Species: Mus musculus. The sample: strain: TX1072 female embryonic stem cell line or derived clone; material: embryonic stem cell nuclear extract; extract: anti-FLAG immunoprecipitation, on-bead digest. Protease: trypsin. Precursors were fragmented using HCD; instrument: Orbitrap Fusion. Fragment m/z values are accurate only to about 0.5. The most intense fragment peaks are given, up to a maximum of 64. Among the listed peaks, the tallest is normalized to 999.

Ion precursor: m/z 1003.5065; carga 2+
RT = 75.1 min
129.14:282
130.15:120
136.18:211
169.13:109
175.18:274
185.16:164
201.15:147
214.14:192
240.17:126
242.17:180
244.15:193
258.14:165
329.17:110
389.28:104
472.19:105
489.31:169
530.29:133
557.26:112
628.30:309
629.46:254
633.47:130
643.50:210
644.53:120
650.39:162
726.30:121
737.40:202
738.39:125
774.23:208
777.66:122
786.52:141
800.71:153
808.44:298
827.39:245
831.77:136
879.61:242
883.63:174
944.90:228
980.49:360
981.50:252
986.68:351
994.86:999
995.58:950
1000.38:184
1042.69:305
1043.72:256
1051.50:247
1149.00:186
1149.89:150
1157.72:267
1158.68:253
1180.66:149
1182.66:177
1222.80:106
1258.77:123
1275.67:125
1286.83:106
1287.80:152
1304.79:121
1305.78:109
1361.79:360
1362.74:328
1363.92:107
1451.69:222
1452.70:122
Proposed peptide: QLCDNAGFDATNILNKLR
Assignment confidence: near certain
Modified residues: none | Precursor mass error: -3.3 ppm | Explained intensity: 34% | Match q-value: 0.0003 | Protein: T-complex protein 1 subunit eta (Cct7, P80313) | Protein positions: 448-465 | Order not shown by the fragments: Q1-L2, N5-A6, A10-I13, N15-L17
Identified fragments: 994.86: prec-H2O++ | 1361.79: y12 | 1362.74: y12 iso1 | 628.30: b6-NH3 | 1042.69: y9 | 175.18: y1 | 1157.72: y10 | 1043.72: y9 iso1 | 643.50: y5 | 774.23: y14++ | 214.14: a2 | 242.17: b2 | 1287.80: y11-NH3 | 831.77: y15++ | 530.29: y4 | 1304.79: y11 | 557.26: b5-NH3 | 1305.78: y11 iso1